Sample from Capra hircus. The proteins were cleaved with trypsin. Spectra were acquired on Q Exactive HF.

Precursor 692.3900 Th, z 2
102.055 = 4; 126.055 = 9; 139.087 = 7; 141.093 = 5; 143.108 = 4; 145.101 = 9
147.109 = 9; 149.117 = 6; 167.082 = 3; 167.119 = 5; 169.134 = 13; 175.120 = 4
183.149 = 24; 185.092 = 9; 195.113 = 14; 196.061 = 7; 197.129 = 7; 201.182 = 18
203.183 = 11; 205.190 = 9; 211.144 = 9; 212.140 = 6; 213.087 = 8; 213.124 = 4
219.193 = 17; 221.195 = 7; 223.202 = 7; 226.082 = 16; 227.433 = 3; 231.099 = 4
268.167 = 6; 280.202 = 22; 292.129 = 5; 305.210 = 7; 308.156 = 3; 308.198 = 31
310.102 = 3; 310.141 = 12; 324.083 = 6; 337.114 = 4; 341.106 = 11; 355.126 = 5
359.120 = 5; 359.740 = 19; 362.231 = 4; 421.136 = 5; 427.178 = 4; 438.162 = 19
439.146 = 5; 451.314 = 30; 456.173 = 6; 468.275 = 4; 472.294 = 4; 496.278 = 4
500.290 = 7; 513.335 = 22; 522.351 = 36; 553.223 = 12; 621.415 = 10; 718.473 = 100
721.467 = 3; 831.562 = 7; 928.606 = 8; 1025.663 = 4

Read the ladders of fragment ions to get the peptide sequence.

The 2+ precursor at m/z 692.3900 corresponds to a neutral mass of 1382.765 Da.

y series (read from the C-terminus; start 19.018, water plus a proton):
y1 451.314: +432.296 = K(+304.21)
y2 522.351: +71.037 = A
y3 621.415: +99.064 = V
y4 718.473: +97.058 = P
y5 831.562: +113.089 = L/I
y6 928.606: +97.044 = P
y7 1025.663: +97.057 = P
Whole peptide (MH+) minus the last y ion: 358.11 = a stretch of undetermined residues

b ladder, starting at 1.007 for a proton, read from the N-terminus:
b ion 359.120: +358.113 = a stretch of undetermined residues
b ion 456.173: +97.053 = P
b ion 553.223: +97.050 = P

Reading, N- to C-terminus: {358.113}PPLPVAK(itraq8) (unresolved stretches are given as masses). Read L as L or I.

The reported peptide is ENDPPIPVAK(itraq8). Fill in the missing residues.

The gap of 358.113 is END, calculated 358.112.
The whole peptide comes to 1382.771 Da, against 1382.765 measured.

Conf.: confident
Peak annotations: a1 (102.055) | int. PP-CO (167.119) | int. PV-CO (169.134) | int. PI-CO (183.149) | int. DP-CO (185.092) | int. PP (195.113) | int. PV (197.129) | int. PI (211.144) | int. DP (213.087) | b2-H2O (226.082) | int. PVA (268.167) | tag ion (305.210) | int. PPI (308.198) | int. DPP (310.141) | b3-H2O (341.106) | b3 (359.120) | b4-H2O (438.162) | b4-NH3 (439.146) | y1 (451.314) | b4 (456.173) | y7(2+) (513.335) | y2 (522.351) | b5 (553.223) | y3 (621.415) | y4 (718.473) | y5 (831.562) | y6 (928.606) | y7 (1025.663)